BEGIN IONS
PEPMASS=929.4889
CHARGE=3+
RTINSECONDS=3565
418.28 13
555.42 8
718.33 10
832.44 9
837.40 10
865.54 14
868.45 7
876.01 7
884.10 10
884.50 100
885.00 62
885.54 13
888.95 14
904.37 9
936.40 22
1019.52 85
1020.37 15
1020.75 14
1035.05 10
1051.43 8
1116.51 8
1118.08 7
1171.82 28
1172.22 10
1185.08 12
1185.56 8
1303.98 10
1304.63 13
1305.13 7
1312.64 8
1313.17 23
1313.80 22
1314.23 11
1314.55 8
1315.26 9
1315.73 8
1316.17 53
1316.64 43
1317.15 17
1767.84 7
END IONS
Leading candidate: [TMTpro]-LHYGEN[Deamidated]GVQK[TMTpro]DVSQSSIC[Carbamidomethyl]R (99%)
Modified residues: a TMTpro tag on the N-terminus, deamidation on N6, a TMTpro tag on K10 and carbamidomethylation on C18
Elemental formula: C106[13C]14H194N30[15N]4O39S
Precursor mass error: +4.8 ppm
Bonds covered: 8 of 18
From protein: Semenogelin II (A0A5F8AN13)
Taxon: Macaca mulatta
Neutral mass: 2785.445 Da
Marked peaks: y(7) = 837.40 | y(8) = 936.40 | y(9) = 1051.43 | y(13) = 1767.84 | y(13)++ = 884.50 | y(16)++ = 1035.05 | y(17)++ = 1116.51 | y(18)++ = 1185.08 | b(1) = 418.28 | b(2) = 555.42 | b(3) = 718.33 | b(5) = 904.37 | b(6) = 1019.52 | b(10)++ = 868.45 | b(6) isotope = 1020.37

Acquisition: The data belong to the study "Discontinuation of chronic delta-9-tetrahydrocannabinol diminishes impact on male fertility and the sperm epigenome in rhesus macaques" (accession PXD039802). The sample derives from Macaca mulatta. Seminal fluid proteins digested on S-Trap micro with trypsin, labelled with TMTpro 18-plex in two plexes with pooled references; 2D reversed-phase fractionation (20 fractions), 140-min LC, Orbitrap Fusion SPS-MS3. Protease used: trypsin. The instrument was Orbitrap Fusion. Fragment m/z values are accurate only to about 0.5.